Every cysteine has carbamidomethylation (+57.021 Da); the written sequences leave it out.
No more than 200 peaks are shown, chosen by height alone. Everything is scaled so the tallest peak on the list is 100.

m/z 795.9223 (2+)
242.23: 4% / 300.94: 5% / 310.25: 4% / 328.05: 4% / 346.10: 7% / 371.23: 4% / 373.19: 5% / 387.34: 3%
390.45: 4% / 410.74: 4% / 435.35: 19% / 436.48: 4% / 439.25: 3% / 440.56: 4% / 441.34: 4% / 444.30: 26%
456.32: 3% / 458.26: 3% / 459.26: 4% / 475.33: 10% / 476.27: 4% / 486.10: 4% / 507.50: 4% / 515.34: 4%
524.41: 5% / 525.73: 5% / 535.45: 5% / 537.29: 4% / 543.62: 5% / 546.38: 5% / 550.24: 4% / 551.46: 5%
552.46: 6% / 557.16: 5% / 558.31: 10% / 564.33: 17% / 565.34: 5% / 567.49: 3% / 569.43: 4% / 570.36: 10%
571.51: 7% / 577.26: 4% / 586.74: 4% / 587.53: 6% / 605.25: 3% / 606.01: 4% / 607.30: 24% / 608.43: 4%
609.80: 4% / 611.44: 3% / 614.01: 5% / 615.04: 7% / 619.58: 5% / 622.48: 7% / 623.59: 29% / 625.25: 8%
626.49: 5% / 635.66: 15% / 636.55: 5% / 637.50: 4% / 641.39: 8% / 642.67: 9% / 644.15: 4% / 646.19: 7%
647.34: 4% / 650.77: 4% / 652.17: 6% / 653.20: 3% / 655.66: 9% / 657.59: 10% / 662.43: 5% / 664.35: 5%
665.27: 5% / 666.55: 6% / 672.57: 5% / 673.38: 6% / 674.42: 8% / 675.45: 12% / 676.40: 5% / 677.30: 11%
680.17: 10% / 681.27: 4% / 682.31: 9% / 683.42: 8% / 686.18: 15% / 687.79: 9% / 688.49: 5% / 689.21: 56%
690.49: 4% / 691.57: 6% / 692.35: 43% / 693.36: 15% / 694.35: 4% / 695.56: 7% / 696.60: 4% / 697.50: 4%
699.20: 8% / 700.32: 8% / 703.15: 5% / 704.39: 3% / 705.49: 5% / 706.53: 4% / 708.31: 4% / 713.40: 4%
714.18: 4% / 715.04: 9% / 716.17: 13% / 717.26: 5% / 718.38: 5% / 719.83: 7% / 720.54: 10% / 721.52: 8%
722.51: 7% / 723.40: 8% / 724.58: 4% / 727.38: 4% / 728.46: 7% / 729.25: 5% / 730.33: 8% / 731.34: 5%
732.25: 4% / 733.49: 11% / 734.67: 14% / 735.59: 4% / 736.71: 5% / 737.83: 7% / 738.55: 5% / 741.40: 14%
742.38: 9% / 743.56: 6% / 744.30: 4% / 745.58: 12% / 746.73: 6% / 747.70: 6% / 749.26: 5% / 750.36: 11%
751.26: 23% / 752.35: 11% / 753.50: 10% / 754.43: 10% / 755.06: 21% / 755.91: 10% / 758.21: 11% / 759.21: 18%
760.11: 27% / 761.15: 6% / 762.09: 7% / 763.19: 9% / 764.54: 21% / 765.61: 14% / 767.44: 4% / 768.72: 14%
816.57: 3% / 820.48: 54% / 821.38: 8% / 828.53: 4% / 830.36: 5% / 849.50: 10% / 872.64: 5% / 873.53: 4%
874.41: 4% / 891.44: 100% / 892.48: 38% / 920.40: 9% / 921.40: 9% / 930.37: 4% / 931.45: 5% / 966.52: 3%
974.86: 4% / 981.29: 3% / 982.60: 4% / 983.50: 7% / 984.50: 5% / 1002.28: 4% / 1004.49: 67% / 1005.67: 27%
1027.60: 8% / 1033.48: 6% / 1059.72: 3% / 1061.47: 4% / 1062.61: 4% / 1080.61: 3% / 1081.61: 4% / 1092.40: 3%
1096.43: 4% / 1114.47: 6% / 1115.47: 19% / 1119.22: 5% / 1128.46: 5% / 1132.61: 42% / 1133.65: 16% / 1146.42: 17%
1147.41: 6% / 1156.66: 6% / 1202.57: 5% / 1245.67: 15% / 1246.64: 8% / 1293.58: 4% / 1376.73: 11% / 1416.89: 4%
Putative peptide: TLMLQIAKQEMER - confident
Molecular formula: C67H119N19O21S2
Theoretical neutral mass: 1589.8269 Da
Explained intensity: 35%
Cleavages seen: 10 of 12
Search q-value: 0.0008
Marked peaks:
y3	435.35
y4	564.33
y5	692.35
y6	820.48
y7	891.44
y8	1004.49
y9	1132.61
y10	1245.67
y10²⁺	623.59
y11	1376.73
y11²⁺	689.21
y12²⁺	745.58
b4	459.26
b9	1027.60
b10	1156.66
b5-H2O	569.43
b5-NH3	570.36
b7-NH3	754.43
y3 13C	436.48
y4 13C	565.34
y5 13C	693.36
y6 13C	821.38
y7 13C	892.48
y8 13C	1005.67
y9 13C	1133.65
y10 13C	1246.64

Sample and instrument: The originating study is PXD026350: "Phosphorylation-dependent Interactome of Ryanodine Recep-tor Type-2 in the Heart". The analysed material came from Mus musculus. Sample details: material: heart ventricle lysate; treatment: IgG isotype control antibody. Peptides were generated by digestion with trypsin. Mass spectrometer: LTQ Orbitrap Discovery. Fragmentation method: CID. Fragment tolerance: 0.5 m/z.